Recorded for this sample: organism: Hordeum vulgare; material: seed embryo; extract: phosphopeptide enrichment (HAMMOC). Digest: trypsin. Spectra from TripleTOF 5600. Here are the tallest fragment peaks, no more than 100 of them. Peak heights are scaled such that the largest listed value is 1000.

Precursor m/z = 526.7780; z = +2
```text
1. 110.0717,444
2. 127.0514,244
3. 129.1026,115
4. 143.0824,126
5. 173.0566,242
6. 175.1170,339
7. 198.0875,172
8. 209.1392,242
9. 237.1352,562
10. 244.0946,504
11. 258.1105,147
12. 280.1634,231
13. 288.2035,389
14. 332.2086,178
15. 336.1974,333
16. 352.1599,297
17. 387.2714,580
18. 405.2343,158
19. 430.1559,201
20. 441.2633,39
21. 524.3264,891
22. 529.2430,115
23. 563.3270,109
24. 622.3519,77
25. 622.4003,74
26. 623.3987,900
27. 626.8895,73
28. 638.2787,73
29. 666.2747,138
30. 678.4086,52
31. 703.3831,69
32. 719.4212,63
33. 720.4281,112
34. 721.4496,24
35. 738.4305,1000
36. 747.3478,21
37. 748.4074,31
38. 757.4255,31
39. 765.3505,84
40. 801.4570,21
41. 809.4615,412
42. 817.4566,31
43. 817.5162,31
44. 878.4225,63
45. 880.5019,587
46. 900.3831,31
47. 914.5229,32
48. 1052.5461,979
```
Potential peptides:
- GDAADVHVLR - 99%
Modified residues: none; Backbone bonds with an ion: 8 of 9; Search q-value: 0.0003; Order not shown by the fragments: G1-D2
Matched peaks:
| m/z | ion |
|---|---|
| 175.1170 | y1 |
| 288.2035 | y2 |
| 387.2714 | y3 |
| 524.3264 | y4 |
| 623.3987 | y5 |
| 738.4305 | y6 |
| 809.4615 | y7 |
| 405.2343 | y7^2 |
| 880.5019 | y8 |
| 173.0566 | b2 |
| 244.0946 | b3 |
| 430.1559 | b5 |
| 666.2747 | b7 |
| 765.3505 | b8 |
| 878.4225 | b9 |
| 720.4281 | y6-H2O |
| 747.3478 | b8-H2O |
| 1052.5461 | p |
| 143.0824 | internal AA |
| 209.1392 | internal VH-CO |
| 237.1352 | internal VH |
| 258.1105 | internal DAA |
| 352.1599 | internal DVH |
| 110.0717 | H immonium |